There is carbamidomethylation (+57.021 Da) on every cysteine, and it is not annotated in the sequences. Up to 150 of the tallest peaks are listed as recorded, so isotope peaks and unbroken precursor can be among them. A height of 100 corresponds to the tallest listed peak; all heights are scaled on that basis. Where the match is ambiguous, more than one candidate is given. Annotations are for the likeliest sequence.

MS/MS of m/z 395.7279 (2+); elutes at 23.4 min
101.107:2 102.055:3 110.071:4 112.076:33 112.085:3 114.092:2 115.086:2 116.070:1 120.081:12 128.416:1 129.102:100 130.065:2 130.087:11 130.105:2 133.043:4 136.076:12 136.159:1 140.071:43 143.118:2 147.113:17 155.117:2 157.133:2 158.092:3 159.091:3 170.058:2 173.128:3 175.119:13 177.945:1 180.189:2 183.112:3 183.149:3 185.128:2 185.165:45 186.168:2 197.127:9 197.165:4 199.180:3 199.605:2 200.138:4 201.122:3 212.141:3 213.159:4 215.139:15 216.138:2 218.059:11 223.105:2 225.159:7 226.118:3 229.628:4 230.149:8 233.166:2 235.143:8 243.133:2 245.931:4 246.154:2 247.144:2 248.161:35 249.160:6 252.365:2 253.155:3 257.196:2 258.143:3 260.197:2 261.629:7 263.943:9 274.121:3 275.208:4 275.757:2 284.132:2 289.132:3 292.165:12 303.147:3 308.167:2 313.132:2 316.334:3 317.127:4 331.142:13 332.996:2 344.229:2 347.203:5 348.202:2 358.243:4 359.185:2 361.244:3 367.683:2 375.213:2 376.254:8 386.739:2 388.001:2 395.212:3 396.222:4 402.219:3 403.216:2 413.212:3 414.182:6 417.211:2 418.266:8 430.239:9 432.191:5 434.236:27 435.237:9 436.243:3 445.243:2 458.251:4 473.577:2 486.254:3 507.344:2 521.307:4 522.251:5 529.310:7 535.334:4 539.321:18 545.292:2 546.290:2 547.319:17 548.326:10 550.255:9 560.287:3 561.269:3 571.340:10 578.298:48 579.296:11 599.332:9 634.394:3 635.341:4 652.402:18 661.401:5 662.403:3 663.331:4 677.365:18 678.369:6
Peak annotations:
101.107: imm. K
129.102: y1-H2O
130.087: y1-NH3
130.105: y1-H2O M+1
133.043: imm. C(cam)
147.113: y1
185.165: a2
186.168: a2 M+1
201.122: y4-NH3++
213.159: b2
230.149: y2-H2O
248.161: y2
317.127: internal-VCG
331.142: internal-CGL
361.244: y3
418.266: y4
432.191: internal-CGLT
560.287: y5-H2O
561.269: y5-NH3
578.298: y5
579.296: y5 M+1
677.365: y6
678.369: y6 M+1
Candidates:
1. LVCGLTK (high, 99%)
Modified residues: only the fixed ones
Calculated mass: 789.4419 Da
Error: -0.8 ppm
Matched intensity: 38%
Cleavages seen: 6 of 6
Order not shown by the fragments: none

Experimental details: Experimental condition: run type: standard. Fragmentation: HCD. Source: synthetic peptides.